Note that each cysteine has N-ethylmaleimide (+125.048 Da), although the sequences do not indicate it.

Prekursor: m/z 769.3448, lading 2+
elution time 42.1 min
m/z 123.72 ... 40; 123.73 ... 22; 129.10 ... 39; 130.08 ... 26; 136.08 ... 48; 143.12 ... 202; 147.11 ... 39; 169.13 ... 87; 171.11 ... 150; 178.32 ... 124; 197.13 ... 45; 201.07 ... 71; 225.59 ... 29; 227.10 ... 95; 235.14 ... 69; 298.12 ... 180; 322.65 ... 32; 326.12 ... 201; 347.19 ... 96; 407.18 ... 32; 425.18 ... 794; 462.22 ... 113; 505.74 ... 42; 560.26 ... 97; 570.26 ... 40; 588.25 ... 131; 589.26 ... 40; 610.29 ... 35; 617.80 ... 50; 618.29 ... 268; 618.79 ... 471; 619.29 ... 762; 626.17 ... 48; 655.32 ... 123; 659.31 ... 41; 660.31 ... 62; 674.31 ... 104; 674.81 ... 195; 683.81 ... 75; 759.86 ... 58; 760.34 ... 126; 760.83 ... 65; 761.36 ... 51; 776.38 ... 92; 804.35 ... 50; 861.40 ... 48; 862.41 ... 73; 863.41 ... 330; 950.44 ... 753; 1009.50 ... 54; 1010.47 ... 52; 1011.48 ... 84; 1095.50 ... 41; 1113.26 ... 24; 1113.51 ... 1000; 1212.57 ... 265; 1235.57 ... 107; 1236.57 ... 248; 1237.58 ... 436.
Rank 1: CPVYSSSNIDAEK, probability 0.99
Mods: only the fixed ones
Molecular formula: C65H100N16O25S
Monoisotopic mass: 1536.6766 Da
Explained intensity: 53%
Bond coverage: 9 of 12
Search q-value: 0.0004
Precursor neutral mass: 1536.675 Da
Residues the ladder does not order: S7-I9, A11-E12
Identified fragments: {"129.10": "y1-H2O", "130.08": "y1-NH3", "136.08": "immonium Y", "147.11": "y1", "169.13": "PV-CO internal", "197.13": "PV internal", "201.07": "a1", "298.12": "a2", "326.12": "b2", "347.19": "y3", "407.18": "b3-H2O", "425.18": "b3", "462.22": "y4", "560.26": "a4", "588.25": "b4", "655.32": "y12^2", "760.34": "p-H2O^2", "760.83": "p-NH3^2", "776.38": "y7", "863.41": "y8", "950.44": "y9", "1095.50": "y10-H2O", "1113.51": "y10", "1212.57": "y11"}

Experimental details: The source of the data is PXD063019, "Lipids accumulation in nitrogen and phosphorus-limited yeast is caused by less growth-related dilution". Organisms in this study: Yarrowia lipolytica and Rhodotorula toruloides. Recorded for this sample: strain: IFO0880; material: cells; method: label-free data-dependent acquisition, Orbitrap Fusion Lumos. For digestion, trypsin was used. The spectra were recorded with HCD fragmentation.